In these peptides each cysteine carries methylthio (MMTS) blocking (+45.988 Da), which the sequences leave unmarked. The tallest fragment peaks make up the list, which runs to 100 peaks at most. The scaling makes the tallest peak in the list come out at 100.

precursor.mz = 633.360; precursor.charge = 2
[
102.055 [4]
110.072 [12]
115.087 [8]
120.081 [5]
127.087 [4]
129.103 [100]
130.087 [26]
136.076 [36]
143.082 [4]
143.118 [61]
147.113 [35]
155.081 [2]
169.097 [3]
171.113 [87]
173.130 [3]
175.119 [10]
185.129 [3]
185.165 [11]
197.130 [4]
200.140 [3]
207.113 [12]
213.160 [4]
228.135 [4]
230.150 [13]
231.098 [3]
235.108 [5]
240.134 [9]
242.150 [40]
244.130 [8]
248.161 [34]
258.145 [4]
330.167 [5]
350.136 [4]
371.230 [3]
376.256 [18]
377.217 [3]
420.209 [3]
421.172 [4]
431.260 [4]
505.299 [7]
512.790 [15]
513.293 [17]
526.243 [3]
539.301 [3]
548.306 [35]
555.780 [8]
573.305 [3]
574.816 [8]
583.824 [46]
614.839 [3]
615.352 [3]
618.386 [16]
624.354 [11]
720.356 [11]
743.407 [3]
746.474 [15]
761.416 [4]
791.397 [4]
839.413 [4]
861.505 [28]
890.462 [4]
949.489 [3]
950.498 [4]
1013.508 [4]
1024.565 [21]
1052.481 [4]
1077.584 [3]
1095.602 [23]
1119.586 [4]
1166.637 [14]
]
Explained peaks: y1 at 147.113 | y2 at 248.161 | y3 at 376.256 | y4 at 505.299 | y5 at 618.386 | y6 at 746.474 | y7 at 861.505 | y7^2+ at 431.260 | y8 at 1024.565 | y8^2+ at 512.790 | y9 at 1095.602 | y9^2+ at 548.306 | y10 at 1166.637 | y10^2+ at 583.824 | b2 at 171.113 | b3 at 242.150 | b7 at 761.416 | b8 at 890.462 | y1-H2O at 129.103 | y1-NH3 at 130.087 | y2-H2O at 230.150 | y9-H2O at 1077.584 | y9-H2O^2+ at 539.301 | y10-H2O^2+ at 574.816 | b7-H2O at 743.407 | a2 at 143.118 | precursor-H2O^2+ at 624.354 | internal AA-CO at 115.087 | internal AA at 143.082 | internal AY-CO at 207.113 | internal AY at 235.108 | internal EK-H2O at 240.134 | internal DK at 244.130 | internal EK at 258.145 | internal AYD at 350.136 | internal KLE at 371.230 | internal AAYD at 421.172 | Imm-E at 102.055 | Imm-Y at 136.076 | y8^2+ isotope at 513.293
Best hit: VAAYDKLEKTK
Conf.: almost certain
Chemical formula: C57H96N14O18
Share of listed intensity explained: 85%
Bond coverage: 10 of 10
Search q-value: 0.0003
Protein match: Myosin-9 (Myh9, Q8VDD5)
Species: Mus musculus
Measured neutral mass: 1264.705 Da
Order taken from the database: none

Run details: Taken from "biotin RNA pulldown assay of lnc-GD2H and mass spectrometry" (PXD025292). Species sampled: Mus musculus. Conditions of this sample: strain: C2C12; material: myoblast cell protein extract; treatment: biotinylated lnc-GD2H RNA pulldown; extract: streptavidin RNA pulldown, excised gel band. For digestion, trypsin was used. Source instrument: Q Exactive.